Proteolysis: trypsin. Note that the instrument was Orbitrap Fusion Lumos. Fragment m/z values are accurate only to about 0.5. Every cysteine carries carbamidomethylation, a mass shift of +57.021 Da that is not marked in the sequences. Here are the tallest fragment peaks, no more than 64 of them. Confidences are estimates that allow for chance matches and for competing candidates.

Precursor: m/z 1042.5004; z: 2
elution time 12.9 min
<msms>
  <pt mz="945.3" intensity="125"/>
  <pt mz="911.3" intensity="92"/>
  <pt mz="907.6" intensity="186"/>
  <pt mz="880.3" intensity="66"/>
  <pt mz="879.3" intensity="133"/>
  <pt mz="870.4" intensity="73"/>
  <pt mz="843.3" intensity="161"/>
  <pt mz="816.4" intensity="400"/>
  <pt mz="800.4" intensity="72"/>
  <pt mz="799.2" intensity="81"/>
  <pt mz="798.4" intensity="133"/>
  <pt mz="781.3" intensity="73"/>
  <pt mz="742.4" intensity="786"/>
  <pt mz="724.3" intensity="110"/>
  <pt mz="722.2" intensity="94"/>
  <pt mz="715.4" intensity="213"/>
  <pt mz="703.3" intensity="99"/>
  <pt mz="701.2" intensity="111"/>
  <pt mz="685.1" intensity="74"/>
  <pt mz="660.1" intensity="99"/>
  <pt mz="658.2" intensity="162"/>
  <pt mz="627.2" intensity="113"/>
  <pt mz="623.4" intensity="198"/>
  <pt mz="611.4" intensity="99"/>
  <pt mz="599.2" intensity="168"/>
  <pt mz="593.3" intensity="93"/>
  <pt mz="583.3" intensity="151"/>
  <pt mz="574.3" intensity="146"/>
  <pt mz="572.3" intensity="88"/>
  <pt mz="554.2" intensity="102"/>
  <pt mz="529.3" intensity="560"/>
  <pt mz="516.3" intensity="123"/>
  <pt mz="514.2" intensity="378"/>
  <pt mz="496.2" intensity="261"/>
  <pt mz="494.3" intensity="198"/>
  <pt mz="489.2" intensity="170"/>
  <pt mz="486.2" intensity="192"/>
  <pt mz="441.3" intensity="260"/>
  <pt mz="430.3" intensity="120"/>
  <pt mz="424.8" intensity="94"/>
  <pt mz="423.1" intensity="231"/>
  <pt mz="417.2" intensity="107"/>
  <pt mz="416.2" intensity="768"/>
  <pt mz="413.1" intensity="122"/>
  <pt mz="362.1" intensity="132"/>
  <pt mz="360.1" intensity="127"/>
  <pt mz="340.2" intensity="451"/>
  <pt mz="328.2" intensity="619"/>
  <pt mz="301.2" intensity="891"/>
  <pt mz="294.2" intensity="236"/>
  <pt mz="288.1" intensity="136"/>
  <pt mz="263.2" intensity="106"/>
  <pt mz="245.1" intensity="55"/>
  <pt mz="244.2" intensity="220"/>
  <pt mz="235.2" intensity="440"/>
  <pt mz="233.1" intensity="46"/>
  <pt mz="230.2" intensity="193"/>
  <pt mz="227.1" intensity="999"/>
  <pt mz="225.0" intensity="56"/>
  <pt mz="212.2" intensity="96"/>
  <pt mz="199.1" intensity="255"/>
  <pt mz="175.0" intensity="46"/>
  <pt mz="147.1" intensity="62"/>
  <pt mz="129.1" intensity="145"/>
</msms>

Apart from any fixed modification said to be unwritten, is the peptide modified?
Yes. What should be reported: oxidation on M17.

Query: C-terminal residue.
Lysine [K].

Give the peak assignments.
147.1,y_1 +K
294.2,y_2 +M(ox)
494.3,y_4 +SI
623.4,y_5 +E
907.6,y_8 +GKV
263.2,b_2 +DF
360.1,b_3 +P
489.2,b_4 +E
703.3,b_6 +LT
129.1,y_1-H2O
816.4,b_7-H2O
235.2,a_2
574.3,a_5

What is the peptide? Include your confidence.
DFPELTMEVDGKVESIM(ox)K 99%

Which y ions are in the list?
y1, y2, y4, y5 and y8.